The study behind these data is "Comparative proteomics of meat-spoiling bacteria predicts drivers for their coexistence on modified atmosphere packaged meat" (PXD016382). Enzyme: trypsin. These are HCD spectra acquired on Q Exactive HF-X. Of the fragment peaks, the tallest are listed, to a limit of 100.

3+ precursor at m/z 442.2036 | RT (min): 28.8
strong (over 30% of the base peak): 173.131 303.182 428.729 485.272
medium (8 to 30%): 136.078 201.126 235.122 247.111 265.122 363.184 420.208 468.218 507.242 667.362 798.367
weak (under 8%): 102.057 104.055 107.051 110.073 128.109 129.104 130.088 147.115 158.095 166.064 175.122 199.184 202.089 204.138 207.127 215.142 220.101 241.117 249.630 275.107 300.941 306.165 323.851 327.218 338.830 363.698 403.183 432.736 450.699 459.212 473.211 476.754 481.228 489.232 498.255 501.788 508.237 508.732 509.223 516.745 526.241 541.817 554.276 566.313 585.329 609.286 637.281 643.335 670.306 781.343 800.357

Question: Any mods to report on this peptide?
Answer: Modifications to report: none.

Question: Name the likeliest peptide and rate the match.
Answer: EYPHQYSGGMR (prob. 99%)

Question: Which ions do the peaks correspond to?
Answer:
- 136.08: imm Y
- 420.21: y_4
- 507.24: y_5
- 265.12: a_2
- 468.22: y_8^2
- 798.37: y_7
- 363.18: y_3
- 516.75: y_9^2
- 637.28: b_5-H2O
- 670.31: y_6
- 508.24: y_9-NH3^2
- 175.12: y_1
- 110.07: imm H
- 275.11: b_2-H2O
- 781.34: y_7-NH3
- 509.22: b_4-H2O
- 306.17: y_2
- 403.18: y_4-NH3
- 459.21: y_8-H2O^2
- 102.06: a_1
- 104.06: imm M
- 489.23: y_5-H2O
- 158.10: y_1-NH3

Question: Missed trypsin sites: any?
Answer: Missed sites: 0.

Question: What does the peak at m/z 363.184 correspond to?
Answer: m/z: 363.184 | Ion: y_3 | Description: the last 3 residues (GMR), charge 1+